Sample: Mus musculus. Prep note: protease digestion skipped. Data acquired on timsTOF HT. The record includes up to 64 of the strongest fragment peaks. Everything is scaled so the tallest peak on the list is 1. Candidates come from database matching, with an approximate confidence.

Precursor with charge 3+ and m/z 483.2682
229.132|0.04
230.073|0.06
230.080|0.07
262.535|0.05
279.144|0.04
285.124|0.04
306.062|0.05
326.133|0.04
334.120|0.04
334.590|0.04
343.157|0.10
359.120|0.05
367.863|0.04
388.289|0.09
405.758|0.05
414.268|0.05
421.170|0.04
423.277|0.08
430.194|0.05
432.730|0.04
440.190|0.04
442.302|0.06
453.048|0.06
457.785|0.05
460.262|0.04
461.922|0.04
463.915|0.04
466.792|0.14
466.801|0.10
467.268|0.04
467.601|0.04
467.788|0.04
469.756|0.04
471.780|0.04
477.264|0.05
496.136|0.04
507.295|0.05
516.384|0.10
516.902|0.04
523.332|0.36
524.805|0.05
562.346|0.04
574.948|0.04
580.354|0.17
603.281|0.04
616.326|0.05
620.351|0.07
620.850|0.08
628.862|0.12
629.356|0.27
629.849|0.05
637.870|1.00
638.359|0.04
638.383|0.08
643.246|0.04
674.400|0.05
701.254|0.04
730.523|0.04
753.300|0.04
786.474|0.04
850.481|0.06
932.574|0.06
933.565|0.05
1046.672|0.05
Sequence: [Acetyl]-MDNLSDTLKKLK - 0.99
Chemical formula: C62H110N16O21S
Theoretical neutral mass: 1446.7752 Da
Mass error: +5.2 ppm
Matched intensity: 55%
Bonds covered: 8 of 11
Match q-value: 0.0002
Neutral mass: 1446.783 Da
Order not shown by the fragments: T7-L8, K10-K12
Matched peaks: y3 = 388.29, y4 = 516.38, y6 = 730.52, y7++ = 423.28, y8 = 932.57, y8++ = 466.79, y9++ = 523.33, y10++ = 580.35, y11++ = 637.87, y7-H2O++ = 414.27, y8-H2O++ = 457.79, y11-H2O++ = 628.86, y11-NH3++ = 629.36, b6-NH3 = 701.25, precursor-H2O+++ = 477.26, internal DNL = 343.16, internal DNLS = 430.19